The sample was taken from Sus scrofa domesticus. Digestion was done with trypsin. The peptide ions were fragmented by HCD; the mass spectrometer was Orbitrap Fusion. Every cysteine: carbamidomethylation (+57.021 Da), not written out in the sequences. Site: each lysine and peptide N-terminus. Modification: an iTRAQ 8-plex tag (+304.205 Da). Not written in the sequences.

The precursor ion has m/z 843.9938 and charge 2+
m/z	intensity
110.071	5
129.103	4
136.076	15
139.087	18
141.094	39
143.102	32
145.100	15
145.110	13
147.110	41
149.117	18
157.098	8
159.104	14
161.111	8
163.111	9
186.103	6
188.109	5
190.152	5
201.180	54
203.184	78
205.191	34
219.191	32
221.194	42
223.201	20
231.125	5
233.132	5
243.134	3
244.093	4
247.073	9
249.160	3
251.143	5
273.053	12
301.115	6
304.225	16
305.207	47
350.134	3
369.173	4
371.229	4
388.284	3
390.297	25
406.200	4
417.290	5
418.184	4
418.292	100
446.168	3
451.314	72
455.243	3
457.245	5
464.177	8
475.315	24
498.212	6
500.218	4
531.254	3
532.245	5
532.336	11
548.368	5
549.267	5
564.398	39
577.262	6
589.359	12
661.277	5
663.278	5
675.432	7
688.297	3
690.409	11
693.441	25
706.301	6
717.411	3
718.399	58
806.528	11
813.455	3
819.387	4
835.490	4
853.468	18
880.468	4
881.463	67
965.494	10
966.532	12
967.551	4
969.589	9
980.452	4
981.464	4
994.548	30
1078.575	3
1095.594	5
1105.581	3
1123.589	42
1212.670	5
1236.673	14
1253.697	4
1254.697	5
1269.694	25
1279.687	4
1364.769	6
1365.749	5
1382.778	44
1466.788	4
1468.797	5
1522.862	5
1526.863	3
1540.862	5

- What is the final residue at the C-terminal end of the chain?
  Lysine, i.e. K.

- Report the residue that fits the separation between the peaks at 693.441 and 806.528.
  It works out to 113.087, which fits leucine or isoleucine (L/I) (residue mass 113.084).

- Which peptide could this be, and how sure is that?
  1. IGGGEYIELK: 0.99

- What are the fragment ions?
  immonium Y (136.076), internal-IE (243.134), internal-GGE (244.093), internal-GGGE (301.115), internal-GEY (350.134), a_1 (390.297), b_1 (418.292), y_1 (451.314), b_2 (475.315), b_3 (532.336), y_2 (564.398), b_4 (589.359), y_3-H2O (675.432), a_5 (690.409), y_3 (693.441), b_5 (718.399), y_4 (806.528), a_6 (853.468), b_6 (881.463), y_5 (969.589), b_7 (994.548), a_8 (1095.594), b_8-H2O (1105.581), b_8 (1123.589), y_8 (1212.670), b_9 (1236.673), y_9 (1269.694)

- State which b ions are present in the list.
  b1, b2, b3, b4, b5, b6, b7, b8 and b9.

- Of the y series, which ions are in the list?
  y1, y2, y3, y4, y5, y8 and y9.

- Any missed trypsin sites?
  Count: 0.

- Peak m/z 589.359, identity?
  The ion observed at m/z 589.359 is b_4. It represents the first 4 residues (IGGG), charge 1+.